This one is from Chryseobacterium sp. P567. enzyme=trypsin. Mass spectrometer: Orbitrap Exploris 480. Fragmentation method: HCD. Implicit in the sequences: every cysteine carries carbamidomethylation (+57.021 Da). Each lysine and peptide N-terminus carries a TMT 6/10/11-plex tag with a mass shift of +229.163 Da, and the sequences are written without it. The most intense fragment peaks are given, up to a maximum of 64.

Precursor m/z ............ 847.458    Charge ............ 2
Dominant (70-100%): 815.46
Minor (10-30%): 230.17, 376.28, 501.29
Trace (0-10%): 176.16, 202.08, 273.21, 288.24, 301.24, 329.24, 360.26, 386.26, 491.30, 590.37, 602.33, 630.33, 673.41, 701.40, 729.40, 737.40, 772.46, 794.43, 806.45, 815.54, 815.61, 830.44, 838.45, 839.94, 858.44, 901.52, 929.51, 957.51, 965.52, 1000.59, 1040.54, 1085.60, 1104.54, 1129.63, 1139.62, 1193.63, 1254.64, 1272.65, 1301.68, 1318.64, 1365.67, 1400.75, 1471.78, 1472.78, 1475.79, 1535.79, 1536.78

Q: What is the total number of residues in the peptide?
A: A total of 11 residues.

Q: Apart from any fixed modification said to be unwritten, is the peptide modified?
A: Yes, it is modified: oxidation on M8.

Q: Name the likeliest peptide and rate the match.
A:
1. VGDEVEVM(+15.99)VDK 0.99

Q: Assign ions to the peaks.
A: cleaved tag (230.17); a(1) (301.24); b(1) (329.24); y(1) (376.28); b(2) (386.26); y(2) (491.30); b(3) (501.29); y(3) (590.37); a(4) (602.33); b(4) (630.33); y(4)-CH4SO (673.41); a(5) (701.40); b(5) (729.40); y(4) (737.40); precursor-CH4SO 2+ (815.46); a(6) (830.44); precursor-H2O 2+ (838.45); b(6) (858.44); y(6)-CH4SO (901.52); a(7) (929.51); b(7) (957.51); y(6) (965.52); y(7)-CH4SO (1000.59); b(8)-CH4SO (1040.54); b(8) (1104.54); y(8)-CH4SO (1129.63); b(9)-CH4SO (1139.62); y(8) (1193.63); b(10)-CH4SO (1254.64); y(10)-CH4SO (1301.68); b(10) (1318.64); y(10) (1365.67)

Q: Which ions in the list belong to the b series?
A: b1, b2, b3, b4, b5, b6, b7, b8 and b10.

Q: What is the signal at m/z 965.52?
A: At m/z 965.52: y(6), corresponding to the last 6 residues (EVMVDK), charge 1+.

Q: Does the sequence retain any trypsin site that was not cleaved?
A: No.